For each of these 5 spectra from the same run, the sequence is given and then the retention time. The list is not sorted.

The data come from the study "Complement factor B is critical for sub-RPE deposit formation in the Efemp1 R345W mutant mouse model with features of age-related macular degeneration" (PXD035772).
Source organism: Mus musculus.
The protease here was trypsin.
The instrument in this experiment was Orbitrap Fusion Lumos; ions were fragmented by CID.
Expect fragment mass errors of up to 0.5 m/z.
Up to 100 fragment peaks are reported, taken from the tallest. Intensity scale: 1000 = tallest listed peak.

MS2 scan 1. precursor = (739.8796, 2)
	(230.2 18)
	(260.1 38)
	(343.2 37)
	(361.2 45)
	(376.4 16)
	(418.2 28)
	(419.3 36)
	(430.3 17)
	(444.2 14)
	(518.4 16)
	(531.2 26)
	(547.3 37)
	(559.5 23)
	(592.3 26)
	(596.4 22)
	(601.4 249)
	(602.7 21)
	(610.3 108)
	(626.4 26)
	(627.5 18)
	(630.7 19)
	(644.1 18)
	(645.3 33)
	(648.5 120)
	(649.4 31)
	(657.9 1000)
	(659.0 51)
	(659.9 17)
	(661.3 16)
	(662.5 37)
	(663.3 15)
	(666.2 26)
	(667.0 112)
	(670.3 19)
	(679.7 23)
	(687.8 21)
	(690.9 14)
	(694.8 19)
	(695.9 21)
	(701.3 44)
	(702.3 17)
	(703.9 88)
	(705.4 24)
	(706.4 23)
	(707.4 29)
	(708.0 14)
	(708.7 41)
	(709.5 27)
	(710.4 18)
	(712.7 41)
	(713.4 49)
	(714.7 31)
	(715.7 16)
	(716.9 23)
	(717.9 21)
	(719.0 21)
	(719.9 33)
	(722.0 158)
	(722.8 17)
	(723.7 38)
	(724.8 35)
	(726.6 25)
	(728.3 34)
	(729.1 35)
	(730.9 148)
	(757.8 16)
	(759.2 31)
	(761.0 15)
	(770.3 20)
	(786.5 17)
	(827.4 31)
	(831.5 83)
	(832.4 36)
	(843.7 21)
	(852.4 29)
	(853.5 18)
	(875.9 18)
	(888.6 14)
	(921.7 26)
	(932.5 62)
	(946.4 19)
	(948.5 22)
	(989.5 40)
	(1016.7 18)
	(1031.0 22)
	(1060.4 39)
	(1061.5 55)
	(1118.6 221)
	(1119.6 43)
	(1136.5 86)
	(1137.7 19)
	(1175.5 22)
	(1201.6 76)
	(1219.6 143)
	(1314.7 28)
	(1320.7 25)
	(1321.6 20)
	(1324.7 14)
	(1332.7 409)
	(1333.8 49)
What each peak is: y2 at 260.1, y3 at 361.2, y5 at 547.3, y6 at 648.5, y6+i at 649.4, p-H2O^2 at 730.9, b7 at 831.5, b7+i at 832.4, b8 at 932.5, y10 at 948.5, b9 at 989.5, b10 at 1118.6, y12 at 1136.5, b11-H2O at 1201.6, b11 at 1219.6, b12-H2O at 1314.7, b12 at 1332.7, b12+i at 1333.8
Best candidate: [TMT6plex]-ISTGGGETGETLQ
Assignment confidence: confident, 99%
Recorded at 79.6 min

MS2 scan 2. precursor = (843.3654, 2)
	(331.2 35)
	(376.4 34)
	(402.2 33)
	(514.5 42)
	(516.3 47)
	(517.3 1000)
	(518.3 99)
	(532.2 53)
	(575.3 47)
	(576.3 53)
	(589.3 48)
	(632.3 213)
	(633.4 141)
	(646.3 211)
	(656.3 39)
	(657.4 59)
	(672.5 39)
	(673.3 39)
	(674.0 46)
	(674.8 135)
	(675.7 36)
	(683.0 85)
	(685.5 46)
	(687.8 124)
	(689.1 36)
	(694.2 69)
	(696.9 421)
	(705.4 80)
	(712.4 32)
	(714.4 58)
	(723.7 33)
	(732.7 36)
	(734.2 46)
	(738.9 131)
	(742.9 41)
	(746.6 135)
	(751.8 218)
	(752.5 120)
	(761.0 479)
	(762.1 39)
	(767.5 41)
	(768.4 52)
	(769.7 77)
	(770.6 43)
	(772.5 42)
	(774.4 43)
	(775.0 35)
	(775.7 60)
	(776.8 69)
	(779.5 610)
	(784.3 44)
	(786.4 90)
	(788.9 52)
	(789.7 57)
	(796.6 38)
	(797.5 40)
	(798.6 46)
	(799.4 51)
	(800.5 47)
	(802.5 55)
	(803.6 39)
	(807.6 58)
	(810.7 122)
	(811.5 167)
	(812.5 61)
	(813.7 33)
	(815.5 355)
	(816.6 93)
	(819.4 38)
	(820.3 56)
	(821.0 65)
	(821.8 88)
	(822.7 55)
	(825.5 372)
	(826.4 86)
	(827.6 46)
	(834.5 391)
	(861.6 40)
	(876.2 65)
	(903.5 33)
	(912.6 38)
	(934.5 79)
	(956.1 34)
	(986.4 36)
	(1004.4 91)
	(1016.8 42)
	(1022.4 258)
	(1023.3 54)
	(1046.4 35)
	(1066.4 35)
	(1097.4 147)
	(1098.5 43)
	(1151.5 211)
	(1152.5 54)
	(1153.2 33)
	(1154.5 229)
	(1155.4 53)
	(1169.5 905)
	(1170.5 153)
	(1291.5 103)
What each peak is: b1 at 331.2, b2 at 402.2, b3 at 517.3, b3+i at 518.3, y4 at 532.2, y5 at 589.3, b9^2 at 646.3, b10^2 at 696.9, y6 at 752.5, b11^2 at 761.0, b5 at 774.4, p-H2O^2 at 834.5, b6 at 934.5, b7 at 1097.4, b7+i at 1098.5, y9-H2O at 1151.5, b8 at 1154.5, b8+i at 1155.4, y9 at 1169.5, y9+i at 1170.5, b9 at 1291.5
Best candidate: [TMT6plex]-TADPC[Carbamidomethyl]C[Carbamidomethyl]YGHTQF
Assignment confidence: confident, 99%
Recorded at 79.3 min

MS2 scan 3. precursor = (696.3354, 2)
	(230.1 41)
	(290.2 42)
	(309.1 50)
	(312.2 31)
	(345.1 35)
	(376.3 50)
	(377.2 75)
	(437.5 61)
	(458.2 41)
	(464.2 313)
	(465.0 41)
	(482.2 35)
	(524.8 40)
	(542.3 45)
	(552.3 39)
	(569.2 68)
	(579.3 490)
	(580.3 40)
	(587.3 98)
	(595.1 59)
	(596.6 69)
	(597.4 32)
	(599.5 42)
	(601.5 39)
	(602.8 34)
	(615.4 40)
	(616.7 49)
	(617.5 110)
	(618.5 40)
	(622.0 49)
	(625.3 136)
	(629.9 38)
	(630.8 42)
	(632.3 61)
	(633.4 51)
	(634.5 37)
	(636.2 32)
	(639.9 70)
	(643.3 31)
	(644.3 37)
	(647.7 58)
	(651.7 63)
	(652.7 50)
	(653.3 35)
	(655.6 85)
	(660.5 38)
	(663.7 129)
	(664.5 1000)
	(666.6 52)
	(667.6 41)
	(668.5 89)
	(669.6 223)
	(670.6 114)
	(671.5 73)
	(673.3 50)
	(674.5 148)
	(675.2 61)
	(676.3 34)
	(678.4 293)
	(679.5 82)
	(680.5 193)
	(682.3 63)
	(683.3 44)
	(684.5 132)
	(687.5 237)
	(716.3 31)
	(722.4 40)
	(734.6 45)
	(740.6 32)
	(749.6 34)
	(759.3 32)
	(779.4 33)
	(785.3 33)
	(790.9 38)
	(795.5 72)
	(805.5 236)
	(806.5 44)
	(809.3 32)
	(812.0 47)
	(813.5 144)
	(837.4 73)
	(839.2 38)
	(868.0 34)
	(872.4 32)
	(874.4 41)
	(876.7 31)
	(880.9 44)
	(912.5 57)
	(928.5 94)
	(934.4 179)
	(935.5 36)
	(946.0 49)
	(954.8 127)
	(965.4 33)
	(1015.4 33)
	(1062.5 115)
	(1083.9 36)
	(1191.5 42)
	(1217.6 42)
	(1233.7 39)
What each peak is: y2 at 290.2, b3-H2O at 312.2, y3 at 377.2, b4 at 458.2, y4 at 464.2, b5-H2O at 569.2, y5 at 579.3, y5+i at 580.3, b5 at 587.3, b6-H2O at 682.3, p-H2O^2 at 687.5, b7-H2O at 795.5, y7 at 805.5, y7+i at 806.5, b7 at 813.5, b8 at 928.5, y8 at 934.4, y8+i at 935.5, b9 at 1015.4, y9 at 1062.5, y10 at 1191.5, b11 at 1217.6
Best candidate: LSEQELLDSSDR
Assignment confidence: confident, 99%
Recorded at 77.9 min

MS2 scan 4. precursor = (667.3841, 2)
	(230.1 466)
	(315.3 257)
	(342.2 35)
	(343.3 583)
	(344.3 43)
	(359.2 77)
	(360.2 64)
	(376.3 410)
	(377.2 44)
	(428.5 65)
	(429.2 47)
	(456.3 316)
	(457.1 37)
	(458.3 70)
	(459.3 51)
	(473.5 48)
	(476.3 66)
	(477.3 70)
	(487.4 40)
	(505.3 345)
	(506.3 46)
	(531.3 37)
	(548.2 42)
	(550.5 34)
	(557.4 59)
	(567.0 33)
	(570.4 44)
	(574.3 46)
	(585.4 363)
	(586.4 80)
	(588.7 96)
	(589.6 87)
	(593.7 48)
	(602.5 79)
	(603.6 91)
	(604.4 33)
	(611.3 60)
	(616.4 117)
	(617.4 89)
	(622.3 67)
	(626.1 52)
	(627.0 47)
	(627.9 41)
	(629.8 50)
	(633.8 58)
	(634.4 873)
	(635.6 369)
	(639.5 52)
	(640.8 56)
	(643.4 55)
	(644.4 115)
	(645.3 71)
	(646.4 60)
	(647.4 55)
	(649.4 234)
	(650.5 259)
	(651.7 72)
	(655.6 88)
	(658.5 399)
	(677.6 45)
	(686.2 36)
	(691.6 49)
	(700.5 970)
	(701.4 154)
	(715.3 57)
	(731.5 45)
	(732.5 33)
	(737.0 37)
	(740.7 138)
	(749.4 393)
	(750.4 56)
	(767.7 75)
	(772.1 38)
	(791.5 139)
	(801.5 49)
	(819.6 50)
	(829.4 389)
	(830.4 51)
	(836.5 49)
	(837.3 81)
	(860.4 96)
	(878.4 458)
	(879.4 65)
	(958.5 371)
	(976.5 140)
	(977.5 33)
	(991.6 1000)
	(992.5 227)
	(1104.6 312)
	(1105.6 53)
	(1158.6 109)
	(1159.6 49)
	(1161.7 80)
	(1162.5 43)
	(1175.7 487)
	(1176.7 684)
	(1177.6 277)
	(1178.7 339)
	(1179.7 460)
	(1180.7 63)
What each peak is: a1 at 315.3, b1 at 343.3, y1 at 376.3, y1+i at 377.2, b2 at 456.3, b2+i at 457.1, y2 at 505.3, y2+i at 506.3, a3 at 557.4, b3 at 585.4, b3+i at 586.4, y3-H2O at 616.4, y3 at 634.4, y3+i at 635.6, p-H2O^2 at 658.5, b4 at 700.5, b4+i at 701.4, y4-H2O at 731.5, y4 at 749.4, y4+i at 750.4, a5 at 801.5, b5 at 829.4, b5+i at 830.4, y5-H2O at 860.4, y5 at 878.4, y5+i at 879.4, b6 at 958.5, y6 at 991.6, y6+i at 992.5
Best candidate: [TMT6plex]-LIEDEEK[TMT6plex]
Assignment confidence: fairly confident, 95%
Recorded at 78.9 min

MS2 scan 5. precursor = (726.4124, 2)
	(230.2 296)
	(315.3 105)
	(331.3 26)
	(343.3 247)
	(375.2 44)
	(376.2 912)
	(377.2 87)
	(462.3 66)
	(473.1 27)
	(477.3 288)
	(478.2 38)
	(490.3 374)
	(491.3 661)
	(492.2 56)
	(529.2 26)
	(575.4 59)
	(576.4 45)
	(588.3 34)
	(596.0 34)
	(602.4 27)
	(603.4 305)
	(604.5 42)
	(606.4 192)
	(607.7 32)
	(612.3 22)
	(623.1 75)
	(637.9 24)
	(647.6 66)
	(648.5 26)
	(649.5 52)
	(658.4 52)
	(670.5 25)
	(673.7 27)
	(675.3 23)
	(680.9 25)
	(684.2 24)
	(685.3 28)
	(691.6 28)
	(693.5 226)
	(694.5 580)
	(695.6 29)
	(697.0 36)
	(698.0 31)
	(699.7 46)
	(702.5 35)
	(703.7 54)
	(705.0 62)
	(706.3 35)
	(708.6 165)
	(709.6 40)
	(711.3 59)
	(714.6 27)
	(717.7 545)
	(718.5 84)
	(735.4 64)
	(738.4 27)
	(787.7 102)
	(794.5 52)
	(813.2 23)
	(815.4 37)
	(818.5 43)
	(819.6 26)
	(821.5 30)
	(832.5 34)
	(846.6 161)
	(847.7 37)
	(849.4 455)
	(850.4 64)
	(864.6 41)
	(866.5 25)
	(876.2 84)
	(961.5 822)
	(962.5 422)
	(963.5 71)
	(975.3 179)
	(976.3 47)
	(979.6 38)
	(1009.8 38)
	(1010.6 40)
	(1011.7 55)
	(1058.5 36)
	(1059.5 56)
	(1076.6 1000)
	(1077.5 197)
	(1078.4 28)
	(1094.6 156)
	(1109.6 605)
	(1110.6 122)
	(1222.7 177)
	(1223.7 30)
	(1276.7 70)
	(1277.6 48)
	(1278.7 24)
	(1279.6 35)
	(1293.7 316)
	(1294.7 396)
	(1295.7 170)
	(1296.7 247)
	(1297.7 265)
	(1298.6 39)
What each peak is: a1 at 315.3, b1 at 343.3, y1 at 376.2, y1+i at 377.2, a2 at 462.3, b2 at 490.3, y2 at 491.3, y2+i at 492.2, a3 at 575.4, y3-H2O at 588.3, b3 at 603.4, b3+i at 604.5, y3 at 606.4, p-H2O^2 at 717.7, y4 at 735.4, a5 at 818.5, y5-NH3 at 832.5, b5 at 846.6, b5+i at 847.7, y5 at 849.4, y5+i at 850.4, b6 at 961.5, y6 at 962.5, y6+i at 963.5, b7-H2O at 1058.5, b7-NH3 at 1059.5, b7 at 1076.6, b7+i at 1077.5, y7 at 1109.6, y7+i at 1110.6
Best candidate: [TMT6plex]-LFLNEDDK[TMT6plex]
Assignment confidence: confident, 99%
Recorded at 137.1 min